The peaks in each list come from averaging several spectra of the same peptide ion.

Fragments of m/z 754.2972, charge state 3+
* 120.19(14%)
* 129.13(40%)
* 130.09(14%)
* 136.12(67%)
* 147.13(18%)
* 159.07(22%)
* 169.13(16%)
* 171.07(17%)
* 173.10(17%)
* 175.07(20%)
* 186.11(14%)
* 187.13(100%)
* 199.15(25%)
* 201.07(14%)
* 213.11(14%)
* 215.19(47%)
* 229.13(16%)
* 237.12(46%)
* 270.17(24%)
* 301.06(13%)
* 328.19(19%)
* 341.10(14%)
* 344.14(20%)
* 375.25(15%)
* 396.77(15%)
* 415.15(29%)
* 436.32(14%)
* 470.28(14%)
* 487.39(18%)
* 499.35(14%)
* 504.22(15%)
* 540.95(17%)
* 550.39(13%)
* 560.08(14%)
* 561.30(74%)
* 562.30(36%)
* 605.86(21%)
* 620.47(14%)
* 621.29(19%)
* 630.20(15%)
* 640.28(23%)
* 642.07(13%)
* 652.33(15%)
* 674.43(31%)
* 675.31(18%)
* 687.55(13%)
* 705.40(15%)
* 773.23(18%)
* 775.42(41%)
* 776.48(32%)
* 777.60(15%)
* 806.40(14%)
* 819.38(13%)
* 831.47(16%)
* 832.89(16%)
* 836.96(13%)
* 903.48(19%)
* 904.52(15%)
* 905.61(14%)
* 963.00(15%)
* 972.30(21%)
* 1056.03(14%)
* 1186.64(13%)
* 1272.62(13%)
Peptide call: DVEAVS(ph)QAS(ph)SGS(ph)GATLGESLR
Confidence: outside chance
Close rivals: DVEAVS(ph)QASS(ph)GS(ph)GATLGESLR, outside chance; DVEAVS(ph)QAS(ph)S(ph)GSGATLGESLR, outside chance; DVEAVSQAS(ph)S(ph)GS(ph)GATLGESLR, outside chance
The fragments leave the site open.
Fragment matches (best match): y1 175.07; a2 187.13; b2 215.19; y2-H2O 270.17; b3 344.14; y3 375.25; b4 415.15; y4 504.22; y5 561.30; y5 13C 562.30; y6 674.43; y7 775.42; y9 903.48

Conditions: Organism: Zea mays. Fragmentation type: HCD. Low-resolution MS/MS; allow 0.5 m/z on fragment masses.